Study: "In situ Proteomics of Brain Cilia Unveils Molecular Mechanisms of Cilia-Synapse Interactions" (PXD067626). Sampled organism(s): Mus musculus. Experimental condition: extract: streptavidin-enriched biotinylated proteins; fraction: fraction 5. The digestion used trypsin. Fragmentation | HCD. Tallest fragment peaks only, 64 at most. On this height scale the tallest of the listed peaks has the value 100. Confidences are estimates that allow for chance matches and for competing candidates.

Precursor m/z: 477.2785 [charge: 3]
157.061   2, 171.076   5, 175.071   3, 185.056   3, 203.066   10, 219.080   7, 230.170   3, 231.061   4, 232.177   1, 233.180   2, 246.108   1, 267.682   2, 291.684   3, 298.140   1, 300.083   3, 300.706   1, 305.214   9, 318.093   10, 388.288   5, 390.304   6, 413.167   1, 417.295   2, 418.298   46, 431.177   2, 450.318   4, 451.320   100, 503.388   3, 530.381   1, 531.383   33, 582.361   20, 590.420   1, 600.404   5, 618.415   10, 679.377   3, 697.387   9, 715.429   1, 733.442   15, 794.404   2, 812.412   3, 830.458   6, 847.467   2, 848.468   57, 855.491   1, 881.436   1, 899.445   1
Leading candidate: (+304.21)-LLSDDMK(+304.21) (near certain)
PTMs: a TMTpro tag on the N-terminus and a TMTpro tag on K7 | Calculated monoisotopic mass: 1428.8143 Da | Mass error: -0.5 ppm | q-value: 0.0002 | Residues the ladder does not order: none
Fragment assignments: 451.320 [y1] | 582.361 [y2] | 291.684 [y2^2] | 697.387 [y3] | 812.412 [y4] | 899.445 [y5] | 418.298 [b1] | 531.383 [b2] | 618.415 [b3] | 733.442 [b4] | 848.468 [b5] | 679.377 [y3-H2O] | 794.404 [y4-H2O] | 881.436 [y5-H2O] | 600.404 [b3-H2O] | 715.429 [b4-H2O] | 830.458 [b5-H2O] | 390.304 [a1] | 503.388 [a2] | 590.420 [a3] | 175.071 [int. SD-CO] | 185.056 [int. SD-H2O] | 203.066 [int. SD] | 231.061 [int. DD] | 300.083 [int. SDD-H2O] | 318.093 [int. SDD] | 431.177 [int. LSDD] | 305.214 [whole tag]